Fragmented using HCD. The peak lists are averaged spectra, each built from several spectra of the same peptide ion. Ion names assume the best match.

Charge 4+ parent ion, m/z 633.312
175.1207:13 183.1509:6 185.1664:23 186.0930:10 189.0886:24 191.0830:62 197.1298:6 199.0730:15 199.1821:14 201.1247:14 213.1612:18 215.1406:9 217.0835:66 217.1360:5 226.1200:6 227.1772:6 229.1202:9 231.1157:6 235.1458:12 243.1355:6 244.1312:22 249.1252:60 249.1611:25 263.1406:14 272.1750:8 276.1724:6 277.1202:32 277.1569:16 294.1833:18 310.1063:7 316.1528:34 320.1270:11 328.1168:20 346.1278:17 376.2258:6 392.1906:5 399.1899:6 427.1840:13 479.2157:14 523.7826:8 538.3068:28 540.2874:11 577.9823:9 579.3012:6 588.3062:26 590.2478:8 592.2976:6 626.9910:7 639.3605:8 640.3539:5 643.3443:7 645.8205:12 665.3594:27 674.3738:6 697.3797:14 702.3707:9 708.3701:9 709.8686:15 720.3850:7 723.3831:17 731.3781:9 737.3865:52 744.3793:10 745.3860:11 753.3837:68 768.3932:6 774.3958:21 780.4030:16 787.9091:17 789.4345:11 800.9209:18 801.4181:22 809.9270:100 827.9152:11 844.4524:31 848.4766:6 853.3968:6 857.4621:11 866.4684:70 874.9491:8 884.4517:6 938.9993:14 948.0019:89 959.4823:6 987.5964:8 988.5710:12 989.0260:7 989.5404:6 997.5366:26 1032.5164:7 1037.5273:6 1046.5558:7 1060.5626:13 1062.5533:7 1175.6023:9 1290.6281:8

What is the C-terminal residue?
Residue: lysine (K).

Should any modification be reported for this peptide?
Yep: carboxylation on E4.

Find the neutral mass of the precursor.
2529.219 Da, calculated as (m/z − 1.00728) × 4.

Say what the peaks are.
y2 = 294.18; y4 = 538.31; y5 = 639.36; y8 = 989.54; y9 = 1046.56; y9++ = 523.78; y10 = 1175.60; y10++ = 588.31; y11 = 1290.63; y11++ = 645.82; y12++ = 709.87; y13++ = 753.38; y14++ = 809.93; y14+++ = 540.29; y15++ = 866.47; y15+++ = 577.98; y16++ = 948.00; y17++ = 997.54; y17+++ = 665.36; b2 = 277.12; y2-H2O = 276.17; y2-NH3 = 277.16; y10-H2O++ = 579.30; y13-H2O++ = 744.38; y14-H2O++ = 800.92; y14-NH3++ = 801.42; y15-H2O++ = 857.46; y16-H2O++ = 939.00; y17-NH3++ = 989.03; a2 = 249.13; internal ES-CO = 189.09; internal ES-H2O = 199.07; internal IL-CO = 199.18; internal LS = 201.12; internal ES = 217.08; internal IL = 227.18; internal VY-CO = 235.15; internal KD = 244.13; internal VY = 263.14; internal VYI = 376.23; y5 M+1 = 640.35

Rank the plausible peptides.
FESE[Carboxy]VYILSKDEGGRHTPFFK - 95%

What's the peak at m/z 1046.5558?
The m/z 1046.5558 peak is y9, meaning the last 9 residues (GGRHTPFFK), charge 1+.

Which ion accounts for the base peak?
m/z: 809.9270 | Ion: y14++ | Description: the last 14 residues (LSKDEGGRHTPFFK), charge 2+

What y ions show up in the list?
y2, y4, y5, y8, y9, y10, y11, y12, y13, y14, y15, y16 and y17.